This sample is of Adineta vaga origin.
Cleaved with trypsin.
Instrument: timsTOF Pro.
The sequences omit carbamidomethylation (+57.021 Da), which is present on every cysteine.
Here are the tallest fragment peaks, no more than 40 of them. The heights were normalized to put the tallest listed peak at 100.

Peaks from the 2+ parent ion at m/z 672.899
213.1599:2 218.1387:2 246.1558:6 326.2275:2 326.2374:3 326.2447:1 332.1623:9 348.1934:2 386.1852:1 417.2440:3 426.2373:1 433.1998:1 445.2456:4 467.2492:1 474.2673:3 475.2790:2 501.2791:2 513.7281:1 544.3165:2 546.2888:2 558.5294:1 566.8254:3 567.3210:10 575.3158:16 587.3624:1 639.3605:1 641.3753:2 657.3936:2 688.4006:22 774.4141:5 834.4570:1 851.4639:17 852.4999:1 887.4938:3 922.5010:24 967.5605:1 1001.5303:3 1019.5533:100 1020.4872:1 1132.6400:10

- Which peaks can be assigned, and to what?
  [(1019.5533, "y9"), (922.5010, "y8"), (688.4006, "y6"), (851.4639, "y7"), (575.3158, "y5"), (1132.6400, "y10"), (332.1623, "PAY internal"), (246.1558, "y2"), (445.2456, "LPAY internal"), (566.8254, "y10^2"), (474.2673, "y4"), (501.2791, "y9-H2O^2"), (213.1599, "b2"), (348.1934, "AYL internal"), (657.3936, "b6"), (326.2447, "b3"), (426.2373, "y7^2")]

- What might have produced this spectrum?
  LVLPAYLTIDAR - almost certain, 99%